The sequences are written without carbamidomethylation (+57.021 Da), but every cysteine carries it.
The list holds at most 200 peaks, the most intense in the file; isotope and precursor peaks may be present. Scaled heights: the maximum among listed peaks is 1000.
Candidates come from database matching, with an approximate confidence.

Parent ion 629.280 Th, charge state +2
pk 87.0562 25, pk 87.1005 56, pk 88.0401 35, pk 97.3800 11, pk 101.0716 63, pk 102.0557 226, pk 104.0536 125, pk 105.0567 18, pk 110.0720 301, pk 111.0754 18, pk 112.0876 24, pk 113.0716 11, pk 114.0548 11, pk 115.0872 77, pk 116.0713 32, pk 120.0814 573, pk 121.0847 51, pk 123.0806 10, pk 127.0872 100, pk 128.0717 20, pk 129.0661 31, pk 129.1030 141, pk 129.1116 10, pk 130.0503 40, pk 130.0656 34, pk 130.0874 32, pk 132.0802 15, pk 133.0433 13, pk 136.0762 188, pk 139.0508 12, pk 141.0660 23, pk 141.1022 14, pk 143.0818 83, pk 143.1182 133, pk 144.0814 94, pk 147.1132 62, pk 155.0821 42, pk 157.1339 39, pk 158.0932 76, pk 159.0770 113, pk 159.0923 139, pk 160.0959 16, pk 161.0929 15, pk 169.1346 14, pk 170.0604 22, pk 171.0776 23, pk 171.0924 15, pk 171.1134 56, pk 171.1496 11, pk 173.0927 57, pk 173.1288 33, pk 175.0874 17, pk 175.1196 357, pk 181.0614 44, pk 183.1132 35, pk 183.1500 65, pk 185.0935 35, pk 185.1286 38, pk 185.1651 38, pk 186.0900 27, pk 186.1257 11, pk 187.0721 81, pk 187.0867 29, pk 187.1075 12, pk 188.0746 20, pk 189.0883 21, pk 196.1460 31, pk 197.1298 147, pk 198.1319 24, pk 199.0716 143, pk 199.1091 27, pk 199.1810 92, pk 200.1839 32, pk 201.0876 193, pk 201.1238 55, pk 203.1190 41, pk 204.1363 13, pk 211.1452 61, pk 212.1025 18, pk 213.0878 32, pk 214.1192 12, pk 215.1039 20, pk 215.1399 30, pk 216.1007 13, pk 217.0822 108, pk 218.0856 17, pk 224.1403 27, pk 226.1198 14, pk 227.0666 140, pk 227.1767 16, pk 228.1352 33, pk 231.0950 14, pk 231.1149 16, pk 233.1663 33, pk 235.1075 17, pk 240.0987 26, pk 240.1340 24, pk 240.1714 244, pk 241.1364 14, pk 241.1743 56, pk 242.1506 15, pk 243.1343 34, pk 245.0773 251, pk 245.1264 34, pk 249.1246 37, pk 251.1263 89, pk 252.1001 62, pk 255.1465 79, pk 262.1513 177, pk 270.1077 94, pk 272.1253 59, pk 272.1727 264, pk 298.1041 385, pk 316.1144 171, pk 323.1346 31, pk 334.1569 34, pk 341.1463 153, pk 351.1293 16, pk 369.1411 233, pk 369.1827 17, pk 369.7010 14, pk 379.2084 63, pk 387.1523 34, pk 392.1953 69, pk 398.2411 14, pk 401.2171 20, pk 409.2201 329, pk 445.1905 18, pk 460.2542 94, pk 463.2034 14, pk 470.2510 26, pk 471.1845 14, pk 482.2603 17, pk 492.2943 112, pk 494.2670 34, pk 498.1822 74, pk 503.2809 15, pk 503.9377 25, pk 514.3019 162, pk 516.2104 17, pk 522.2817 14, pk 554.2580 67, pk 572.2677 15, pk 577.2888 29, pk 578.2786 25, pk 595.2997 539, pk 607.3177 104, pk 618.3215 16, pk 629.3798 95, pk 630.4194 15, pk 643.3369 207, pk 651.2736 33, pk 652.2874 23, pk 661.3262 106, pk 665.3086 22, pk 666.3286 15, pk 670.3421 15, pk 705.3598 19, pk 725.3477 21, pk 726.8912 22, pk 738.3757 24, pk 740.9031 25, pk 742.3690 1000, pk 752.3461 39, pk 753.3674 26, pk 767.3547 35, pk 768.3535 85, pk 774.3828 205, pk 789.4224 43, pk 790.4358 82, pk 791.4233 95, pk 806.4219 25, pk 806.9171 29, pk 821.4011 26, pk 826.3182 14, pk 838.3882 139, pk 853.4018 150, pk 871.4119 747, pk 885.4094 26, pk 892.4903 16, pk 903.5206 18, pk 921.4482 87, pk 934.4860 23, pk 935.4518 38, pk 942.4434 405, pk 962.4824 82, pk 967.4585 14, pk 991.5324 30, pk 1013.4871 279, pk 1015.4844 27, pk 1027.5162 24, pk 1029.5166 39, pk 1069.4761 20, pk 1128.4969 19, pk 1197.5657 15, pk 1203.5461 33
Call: EDAAEFWFSR
Confidence: 99%
Mods: none
Chemical formula: C58H76N14O18
Monoisotopic mass: 1256.5462 Da
Intensity explained: 50%
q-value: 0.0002
Observed mass: 1256.545 Da
Stretches of unproven order: E1-D2
Annotation:
| m/z | ion |
|---|---|
| 742.37 | y5 |
| 871.41 | y6 |
| 120.08 | imm. F |
| 595.30 | y4 |
| 942.44 | y7 |
| 298.10 | b3-H2O |
| 175.12 | y1 |
| 409.22 | y3 |
| 1013.49 | y8 |
| 245.08 | b2 |
| 369.14 | b4-H2O |
| 102.06 | a1 |
| 201.09 | internal AE |
| 262.15 | y2 |
| 316.11 | b3 |
| 853.40 | y6-H2O |
| 227.07 | b2-H2O |
| 159.09 | imm. W |
| 159.08 | internal DA-CO |
| 217.08 | a2 |
| 143.08 | internal AA |
| 187.07 | internal DA |
| 115.09 | internal AA-CO |
| 158.09 | y1-NH3 |
| 498.18 | b5-H2O |
| 392.20 | y3-NH3 |
| 272.13 | internal AAE |
| 173.09 | internal AE-CO |
| 121.08 | imm. F iso1 |
| 88.04 | imm. D |
| 387.15 | b4 |
| 245.13 | y2-NH3 |
| 334.16 | internal FW |
| 577.29 | y4-H2O |
| 578.28 | y4-NH3 |
| 112.09 | imm. R-NH3 |
| 725.35 | y5-NH3 |
| 188.07 | internal DA iso1 |
| 218.09 | a2 iso1 |
| 235.11 | internal FS |
| 160.10 | imm. W iso1 |

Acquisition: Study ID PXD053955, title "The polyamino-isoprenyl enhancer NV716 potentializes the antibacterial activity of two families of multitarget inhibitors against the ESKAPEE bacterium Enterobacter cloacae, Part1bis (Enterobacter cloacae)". The sample was prepared from Enterobacter cloacae. Recorded for this sample: strain: ATCC 23355; material: cell lysate; extract: streptavidin enrichment of click-labelled proteins. The digest was prepared with trypsin. Note that the instrument was Q Exactive Plus. The peak lists were processed by MaxQuant, which moves fragments of known charge to their 1+ m/z.